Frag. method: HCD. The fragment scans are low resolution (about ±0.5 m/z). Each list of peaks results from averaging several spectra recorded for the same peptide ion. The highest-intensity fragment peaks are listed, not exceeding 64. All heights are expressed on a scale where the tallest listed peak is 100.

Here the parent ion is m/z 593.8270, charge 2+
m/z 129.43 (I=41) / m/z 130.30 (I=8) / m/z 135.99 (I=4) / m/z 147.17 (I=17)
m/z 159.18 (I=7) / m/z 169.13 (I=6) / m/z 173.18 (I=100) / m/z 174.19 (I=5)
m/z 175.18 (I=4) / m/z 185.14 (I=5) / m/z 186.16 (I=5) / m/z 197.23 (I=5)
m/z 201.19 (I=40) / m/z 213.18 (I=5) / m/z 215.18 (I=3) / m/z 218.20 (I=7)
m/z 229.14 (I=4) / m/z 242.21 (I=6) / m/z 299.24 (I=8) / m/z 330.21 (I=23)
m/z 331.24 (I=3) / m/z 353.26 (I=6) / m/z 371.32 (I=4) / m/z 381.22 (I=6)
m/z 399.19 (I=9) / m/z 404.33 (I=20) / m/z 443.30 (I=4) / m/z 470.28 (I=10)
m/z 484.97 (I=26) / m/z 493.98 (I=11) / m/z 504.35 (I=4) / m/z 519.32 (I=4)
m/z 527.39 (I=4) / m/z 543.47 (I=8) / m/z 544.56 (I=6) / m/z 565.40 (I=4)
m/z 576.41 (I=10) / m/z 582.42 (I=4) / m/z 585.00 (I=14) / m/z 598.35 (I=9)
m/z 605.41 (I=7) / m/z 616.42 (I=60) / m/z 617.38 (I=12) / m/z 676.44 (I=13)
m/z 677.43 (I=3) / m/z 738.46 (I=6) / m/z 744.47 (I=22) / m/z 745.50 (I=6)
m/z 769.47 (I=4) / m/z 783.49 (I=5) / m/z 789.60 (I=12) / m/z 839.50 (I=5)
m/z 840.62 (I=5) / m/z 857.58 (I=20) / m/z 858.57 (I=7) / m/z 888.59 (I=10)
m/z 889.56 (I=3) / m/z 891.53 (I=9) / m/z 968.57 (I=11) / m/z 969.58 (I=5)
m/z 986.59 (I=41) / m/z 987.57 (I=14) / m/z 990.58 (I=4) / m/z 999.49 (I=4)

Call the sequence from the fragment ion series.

Precursor neutral mass is 1185.639 Da (m/z 593.8270, charge state 2+).

y ions read from the C-terminal end; the starting point is water plus a proton (19.018):
y1 147.17: +128.15 = K/Q
y2 218.20: +71.03 = A
y3 404.33: +186.13 = W
y4 519.32: +114.99 = D
y5 616.42: +97.10 = P
y6 744.47: +128.05 = K/Q
y7 857.58: +113.11 = L/I
y8 986.59: +129.01 = E
Between the last y ion and the whole peptide (MH+): 200.06 = tentatively A + E, or C + P, or L/I + S, or T + V, order unknown

The b-ion series, read from the N-terminus, with a start of 1.007 (one proton):
b2 201.19: +200.18 = tentatively A + E, or C + P, or L/I + S, or T + V, order unknown
b3 330.21: +129.02 = E
b4 443.30: +113.09 = L/I
b ion 783.49: +340.19 = a stretch of undetermined residues
What remains between the final b ion and the whole peptide (MH+, less water)? 385.15 = a stretch of undetermined residues

Together the steps give <gap 200.18>EL(K/Q)PDWA(K/Q), with each open stretch written as its mass. L is written for L/I.

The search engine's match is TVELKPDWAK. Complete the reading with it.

- TV: calculated 200.116, observed 200.18
Whole peptide: calculated 1185.639 Da, measured 1185.639.

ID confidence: secure
Marked peaks: 173.18 -> a2; 616.42 -> y5; 986.59 -> y8; 201.19 -> b2; 484.97 -> y8-H2O++; 330.21 -> b3; 744.47 -> y6; 857.58 -> y7; 404.33 -> y3; 147.17 -> y1; 987.57 -> y8 13C; 585.00 -> prec-H2O++; 617.38 -> y5 13C; 968.57 -> y8-H2O; 493.98 -> y8++; 598.35 -> y5-H2O; 858.57 -> y7 13C; 218.20 -> y2; 159.18 -> imm. W; 745.50 -> y6 13C; 839.50 -> y7-H2O; 783.49 -> b7; 443.30 -> b4; 519.32 -> y4